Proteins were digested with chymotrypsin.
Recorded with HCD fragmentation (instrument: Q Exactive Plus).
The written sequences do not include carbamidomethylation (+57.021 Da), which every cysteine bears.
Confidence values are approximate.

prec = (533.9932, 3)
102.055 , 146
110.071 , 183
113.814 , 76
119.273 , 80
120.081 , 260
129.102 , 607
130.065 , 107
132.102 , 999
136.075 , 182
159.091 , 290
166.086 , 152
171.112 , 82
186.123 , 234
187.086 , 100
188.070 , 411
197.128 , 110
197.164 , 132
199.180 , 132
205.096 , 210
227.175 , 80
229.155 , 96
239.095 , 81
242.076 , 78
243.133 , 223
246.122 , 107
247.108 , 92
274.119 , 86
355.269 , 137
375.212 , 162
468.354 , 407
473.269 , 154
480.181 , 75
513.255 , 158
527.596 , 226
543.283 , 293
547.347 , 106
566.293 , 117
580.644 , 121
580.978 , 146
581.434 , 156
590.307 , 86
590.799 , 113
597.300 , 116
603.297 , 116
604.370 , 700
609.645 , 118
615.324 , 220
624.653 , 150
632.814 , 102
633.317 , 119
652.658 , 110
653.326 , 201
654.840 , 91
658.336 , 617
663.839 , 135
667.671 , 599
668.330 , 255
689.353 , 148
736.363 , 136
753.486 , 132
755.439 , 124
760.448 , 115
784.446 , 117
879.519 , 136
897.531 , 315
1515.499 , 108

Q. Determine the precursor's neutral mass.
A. The m/z less the proton mass (1.00728), all multiplied by 3, is 1598.958 Da.

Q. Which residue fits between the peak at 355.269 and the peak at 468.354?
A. The match is leucine or isoleucine (L/I): gap 113.085, residue mass 113.084.

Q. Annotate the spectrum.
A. 132.102 (y(1)+), 547.347 (y(5)+), 604.370 (y(6)+), 760.448 (y(8)+), 355.269 (b(3)+), 468.354 (b(4)+), 581.434 (b(5)+), 753.486 (b(7)+), 897.531 (b(9)+), 227.175 (y(2)-H2O+), 879.519 (b(9)-H2O+)

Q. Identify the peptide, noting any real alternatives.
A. KLLIIGDSGVGKSSLL (confidence 99%)

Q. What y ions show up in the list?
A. y1, y5, y6 and y8.

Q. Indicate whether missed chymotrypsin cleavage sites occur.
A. 3, C-terminal to L2, L3 and L15.

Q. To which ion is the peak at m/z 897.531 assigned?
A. The peak at m/z 897.531 is assigned to b(9)+, which represents the first 9 residues (KLLIIGDSG), charge 1+.